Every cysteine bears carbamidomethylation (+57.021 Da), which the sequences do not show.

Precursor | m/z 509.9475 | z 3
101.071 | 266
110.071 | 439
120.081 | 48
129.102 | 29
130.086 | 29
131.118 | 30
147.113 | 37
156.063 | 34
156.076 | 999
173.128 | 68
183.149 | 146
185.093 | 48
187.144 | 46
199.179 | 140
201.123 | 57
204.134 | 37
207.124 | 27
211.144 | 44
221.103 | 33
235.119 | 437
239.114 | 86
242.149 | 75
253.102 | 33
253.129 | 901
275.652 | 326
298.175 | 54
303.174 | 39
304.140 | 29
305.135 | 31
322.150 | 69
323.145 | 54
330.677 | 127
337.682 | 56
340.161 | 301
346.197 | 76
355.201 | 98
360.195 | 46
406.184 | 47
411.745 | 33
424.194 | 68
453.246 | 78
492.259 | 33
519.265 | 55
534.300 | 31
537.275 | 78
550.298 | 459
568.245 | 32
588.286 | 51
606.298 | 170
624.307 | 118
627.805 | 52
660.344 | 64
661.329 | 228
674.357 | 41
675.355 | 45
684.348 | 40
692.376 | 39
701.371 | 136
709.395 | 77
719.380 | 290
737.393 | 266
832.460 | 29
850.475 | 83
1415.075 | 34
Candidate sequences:
1. GQHTLSLIQPISPH	0.99
Modifications: none
Elemental formula: C68H110N20O20
Precursor error: +0.1 ppm
Matched intensity: 83%
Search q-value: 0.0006
Organism: Salmo salar
Annotated peaks: 156.076: y1 | 253.129: y2 | 550.298: y5 | 110.071: immonium H | 235.119: y2-H2O | 275.652: y5²⁺ | 340.161: y3 | 719.380: b7-H2O | 101.071: immonium Q | 737.393: b7 | 661.329: y6-NH3 | 606.298: b6-H2O | 183.149: PI-CO internal | 330.677: y6-H2O²⁺ | 624.307: b6 | 239.114: HT internal | 850.475: b8 | 453.246: y4 | 537.275: b5 | 709.395: a7 | 242.149: IQ internal | 322.150: y3-H2O | 173.128: LS-CO internal | 424.194: b4 | 660.344: y6-H2O | 201.123: LS internal | 519.265: b5-H2O | 298.175: PIS internal | 323.145: b3 | 185.093: SP internal | 406.184: b4-H2O | 360.195: b7-H2O²⁺ | 211.144: PI internal | 221.103: HT-H2O internal | 305.135: b3-H2O | 832.460: b8-H2O

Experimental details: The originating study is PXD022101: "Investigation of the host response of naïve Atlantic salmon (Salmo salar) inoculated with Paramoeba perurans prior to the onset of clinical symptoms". Biological source: Salmo salar. The sample: material: blood serum. Digestion of the proteins employed trypsin. Spectra were acquired by HCD fragmentation; the instrument was Q Exactive.